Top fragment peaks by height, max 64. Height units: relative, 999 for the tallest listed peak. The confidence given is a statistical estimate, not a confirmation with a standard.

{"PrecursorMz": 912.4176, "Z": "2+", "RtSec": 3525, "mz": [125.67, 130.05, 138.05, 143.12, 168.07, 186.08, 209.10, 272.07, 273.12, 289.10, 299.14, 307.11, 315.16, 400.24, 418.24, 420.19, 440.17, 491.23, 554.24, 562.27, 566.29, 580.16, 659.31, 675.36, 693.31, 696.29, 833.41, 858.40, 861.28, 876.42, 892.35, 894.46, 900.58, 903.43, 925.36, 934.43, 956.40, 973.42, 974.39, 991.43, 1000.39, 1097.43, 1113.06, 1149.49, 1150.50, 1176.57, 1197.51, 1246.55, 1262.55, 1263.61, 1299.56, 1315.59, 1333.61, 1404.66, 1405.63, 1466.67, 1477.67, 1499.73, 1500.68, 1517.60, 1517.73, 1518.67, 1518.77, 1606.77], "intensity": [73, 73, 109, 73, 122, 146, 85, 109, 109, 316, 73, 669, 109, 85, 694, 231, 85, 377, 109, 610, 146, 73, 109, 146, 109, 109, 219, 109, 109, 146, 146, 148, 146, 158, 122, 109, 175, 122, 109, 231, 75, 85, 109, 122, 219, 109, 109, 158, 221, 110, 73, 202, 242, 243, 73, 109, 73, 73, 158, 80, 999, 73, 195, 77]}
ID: NATNM(+15.99)TDQVSALAAIC(+57.02)Q
Est. probability: 0.45
Lower-ranked matches: NATNM(+15.99)TDQVSALAALC(+57.02)Q, 0.45
The sequence fits with Ile and with Leu.
Measured neutral mass: 1822.821 Da
Assignments (first sequence):
130.05	y1-NH3
289.10	y2-H2O
307.11	y2
420.19	y3
491.23	y4
562.27	y5
675.36	y6
833.41	y8
892.35	b8
903.43	parent-H2O++
973.42	b9-H2O
974.39	b9-NH3
1149.49	b11
1262.55	b12
1315.59	b13-H2O
1333.61	b13
1404.66	b14
1405.63	y13-H2O
1499.73	b15-H2O
1500.68	b15-NH3
1517.73	b15

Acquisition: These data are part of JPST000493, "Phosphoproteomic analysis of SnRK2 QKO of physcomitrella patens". The digestion used trypsin. The mass spectrometer was TripleTOF 5600.